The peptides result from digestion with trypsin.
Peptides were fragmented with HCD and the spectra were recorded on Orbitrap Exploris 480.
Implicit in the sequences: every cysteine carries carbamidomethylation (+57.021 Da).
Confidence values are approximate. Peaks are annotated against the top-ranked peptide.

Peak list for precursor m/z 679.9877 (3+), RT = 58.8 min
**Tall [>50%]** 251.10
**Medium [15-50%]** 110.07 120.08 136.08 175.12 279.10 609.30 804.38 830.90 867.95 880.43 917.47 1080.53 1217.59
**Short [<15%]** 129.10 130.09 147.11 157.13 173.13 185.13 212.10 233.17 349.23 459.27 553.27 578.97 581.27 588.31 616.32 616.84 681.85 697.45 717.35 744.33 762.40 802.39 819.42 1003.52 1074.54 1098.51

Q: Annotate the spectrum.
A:
m/z 175.12: y1
m/z 459.27: y4
m/z 588.31: y5
m/z 717.35: y6
m/z 804.38: y7
m/z 917.47: y8
m/z 1080.53: y9
m/z 1217.59: y10
m/z 609.30: y10++
m/z 802.39: y14++
m/z 830.90: y15++
m/z 880.43: y16++
m/z 279.10: b2
m/z 251.10: a2
m/z 110.07: immonium H
m/z 136.08: immonium Y

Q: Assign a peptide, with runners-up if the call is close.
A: DYVGADSLHYLSEEGVQR
How sure: 0.99
Other contenders: none found

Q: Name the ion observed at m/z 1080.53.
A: m/z 1080.53: y9, the last 9 residues (YLSEEGVQR), charge 1+.

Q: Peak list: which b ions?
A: b2.

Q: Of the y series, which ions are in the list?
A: y1, y4, y5, y6, y7, y8, y9, y10, y14, y15 and y16.

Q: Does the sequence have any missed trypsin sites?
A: No site was missed.